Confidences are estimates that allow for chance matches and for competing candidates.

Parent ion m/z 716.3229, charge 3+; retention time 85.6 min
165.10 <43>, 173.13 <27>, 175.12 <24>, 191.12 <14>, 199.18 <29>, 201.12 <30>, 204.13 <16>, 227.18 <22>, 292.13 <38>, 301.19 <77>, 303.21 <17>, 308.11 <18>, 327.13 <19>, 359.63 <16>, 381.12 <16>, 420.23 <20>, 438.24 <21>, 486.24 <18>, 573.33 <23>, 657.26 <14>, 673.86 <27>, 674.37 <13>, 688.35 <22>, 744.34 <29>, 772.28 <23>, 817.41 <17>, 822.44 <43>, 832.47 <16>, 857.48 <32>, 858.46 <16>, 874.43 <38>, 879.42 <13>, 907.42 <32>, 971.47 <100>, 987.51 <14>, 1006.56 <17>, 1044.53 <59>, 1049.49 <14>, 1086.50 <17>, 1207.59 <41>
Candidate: YQIPNDAC[+57.0215]VDPGEDAEVVR
P(correct): 0.90
Modifications: carbamidomethylation on C8 | Formula: C90H139N25O34S | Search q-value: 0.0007 | Taxon: Mytilus edulis | Measured neutral mass: 2145.947 Da | Residues the ladder does not order: Y1-Q2, I3-V9, A15-V18
Assignments: 175.12 [y1+]; 573.33 [y5+]; 688.35 [y6+]; 817.41 [y7+]; 874.43 [y8+]; 971.47 [y9+]; 486.24 [y9++]; 1086.50 [y10+]; 292.13 [b2+]; 327.13 [internal PND]; 657.26 [internal PNDAC[+57.0215]V]

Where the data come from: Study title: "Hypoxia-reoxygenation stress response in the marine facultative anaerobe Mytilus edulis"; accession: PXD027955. The sample under study is from Mytilus edulis. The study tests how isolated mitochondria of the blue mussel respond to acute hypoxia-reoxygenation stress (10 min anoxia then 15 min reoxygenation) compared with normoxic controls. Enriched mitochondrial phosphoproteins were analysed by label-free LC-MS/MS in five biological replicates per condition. Sample details: material: digestive gland mitochondria; extract: phosphoprotein enrichment; treatment: normoxic control. The digesting enzyme was trypsin. Instrument = Q Exactive.